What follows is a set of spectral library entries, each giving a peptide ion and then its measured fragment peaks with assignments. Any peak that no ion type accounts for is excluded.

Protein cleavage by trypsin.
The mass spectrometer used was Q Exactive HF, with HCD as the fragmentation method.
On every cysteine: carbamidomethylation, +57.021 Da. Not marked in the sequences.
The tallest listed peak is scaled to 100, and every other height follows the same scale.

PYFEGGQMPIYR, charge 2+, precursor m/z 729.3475
101.072 4 Imm-Q
102.055 3 Imm-E
120.081 18 Imm-F
136.076 31 Imm-Y
158.093 2 y1-17
175.119 16 y1
183.149 3 int PI-28
211.145 4 int PI
233.129 100 a2
249.123 8 int FE-28
261.123 61 b2
277.118 7 int FE
283.144 12 int YF-28
311.138 5 int YF
321.155 4 y2-17
338.183 4 y2
408.191 10 b3
451.266 2 y3
509.239 2 a4
531.292 7 y4-17
537.230 5 b4
548.320 18 y4
679.359 9 y5
807.416 5 y6
864.439 12 y7
904.433 3 y8-17
921.462 53 y8
1032.485 4 y9-18
1050.504 43 y9
1180.551 3 y10-17
1197.574 61 y10
1360.640 23 y11
ID confidence: 0.99

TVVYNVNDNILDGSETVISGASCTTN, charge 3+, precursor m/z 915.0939
102.055 7 Imm-E
116.034 4 y1-17
133.043 8 Imm-C(cam)
133.061 95 y1
136.076 11 Imm-Y
145.061 7 int GS
173.128 68 a2
175.108 8 int TT-28
185.092 10 int TT-18
201.123 100 b2
203.103 15 int TT
216.098 16 y2-18
217.082 19 y2-17
229.118 5 int LD
230.077 8 int ND
234.108 50 y2
235.144 6 int VY-28
248.070 13 int SC
262.085 7 int CT
263.139 5 int VY
278.112 12 int YN
286.140 7 int LDG
300.191 54 b3
303.129 8 int SGAS
317.146 9 y3-18
329.145 6 int VND
335.156 13 y3
344.120 5 int NDN
345.121 6 int CTT-18
363.132 4 int CTT
377.182 15 int VYN
443.191 5 int NVND
457.199 9 int NDNI
463.254 8 b4
476.248 6 int VVYN
477.175 7 y4-18
495.186 11 y4
559.286 8 b5-18
560.274 8 b5-17
564.209 8 y5-18
577.293 11 b5
582.215 9 y5
658.355 10 b6-18
676.368 19 b6
710.275 11 y7
797.303 17 y8
905.426 7 b8
910.393 15 y9
1019.483 15 b9
1115.534 12 b10-17
1132.561 34 b10
1228.615 5 b11-17
1245.635 8 b11
1717.790 4 b16-17
ID confidence: 0.99

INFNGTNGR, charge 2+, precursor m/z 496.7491
112.087 8 Imm-R-17
120.081 54 Imm-F
131.082 6 int GT-28
158.093 15 y1-17
159.077 3 int GT
175.119 23 y1
200.139 21 a2
211.107 31 b2-17
228.134 75 b2
232.140 11 y2
234.124 25 int NF-28
262.118 12 int NF
319.140 4 int FNG
329.157 8 y3-17
346.184 10 y3
447.229 10 y4
504.253 69 y5
546.272 6 b5
601.269 19 y6-17
618.297 79 y6
747.348 5 y7-18
748.337 13 y7-17
765.364 100 y7
862.378 16 y8-17
879.406 54 y8
ID confidence: 0.99

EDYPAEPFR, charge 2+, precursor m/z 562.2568
102.055 7 a1
112.087 3 Imm-R-17
120.081 9 Imm-F
136.076 100 Imm-Y
141.102 8 int PA-28
158.092 5 y1-17
169.097 12 int PA
175.118 14 y1
217.081 11 a2
227.066 14 b2-18
245.077 28 b2
245.129 5 int PF
298.139 11 int PAE
358.689 33 y6^2
402.213 8 y3-17
419.239 35 y3
440.223 4 y7^2
548.279 14 y4
619.320 29 y5
699.341 4 y6-17
716.372 72 y6
879.429 8 y7
ID confidence: 0.99